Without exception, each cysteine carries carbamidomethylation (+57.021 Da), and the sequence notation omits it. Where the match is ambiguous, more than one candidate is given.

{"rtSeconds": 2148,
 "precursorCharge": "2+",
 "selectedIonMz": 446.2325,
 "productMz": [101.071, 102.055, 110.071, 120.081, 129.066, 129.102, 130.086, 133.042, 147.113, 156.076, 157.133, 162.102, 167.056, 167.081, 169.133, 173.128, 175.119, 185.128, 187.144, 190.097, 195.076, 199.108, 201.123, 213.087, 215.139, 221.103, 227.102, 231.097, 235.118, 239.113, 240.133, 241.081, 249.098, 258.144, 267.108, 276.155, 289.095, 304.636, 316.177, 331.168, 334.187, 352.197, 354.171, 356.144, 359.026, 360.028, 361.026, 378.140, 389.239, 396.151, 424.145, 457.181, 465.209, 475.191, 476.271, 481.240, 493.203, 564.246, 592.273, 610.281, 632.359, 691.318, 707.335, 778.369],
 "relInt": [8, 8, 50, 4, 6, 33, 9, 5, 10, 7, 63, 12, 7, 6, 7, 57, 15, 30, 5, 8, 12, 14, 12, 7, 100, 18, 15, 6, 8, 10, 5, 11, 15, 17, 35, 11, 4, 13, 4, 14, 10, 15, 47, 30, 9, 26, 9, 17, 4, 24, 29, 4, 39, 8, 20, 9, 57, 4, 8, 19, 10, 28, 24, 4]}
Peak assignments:
| m/z | ion |
|---|---|
| 215.139 | y2 +PV |
| 352.197 | y3 +H |
| 481.240 | y4 +E |
| 610.281 | y5 +E |
| 707.335 | y6 +P |
| 354.171 | y6(2+) |
| 778.369 | y7 +A |
| 185.128 | b2 +IA |
| 334.187 | y3-H2O |
| 592.273 | y5-H2O |
| 157.133 | a2 |
| 356.144 | int. PEE |
| 378.140 | int. EEH-H2O |
| 396.151 | int. EEH |
| 493.203 | int. PEEH |
| 102.055 | immonium E |
| 110.071 | immonium H |
Shortlist: {"IAPEEHPV": "very strong, 99%"}
Precursor mass error: +0.7 ppm
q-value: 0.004
Residues the ladder does not order: P7-V8

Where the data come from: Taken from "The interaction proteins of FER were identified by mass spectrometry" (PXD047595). Organism of origin: Arabidopsis thaliana. Digestion of the proteins employed trypsin. The instrument was Q Exactive Plus, and the fragmentation method was HCD.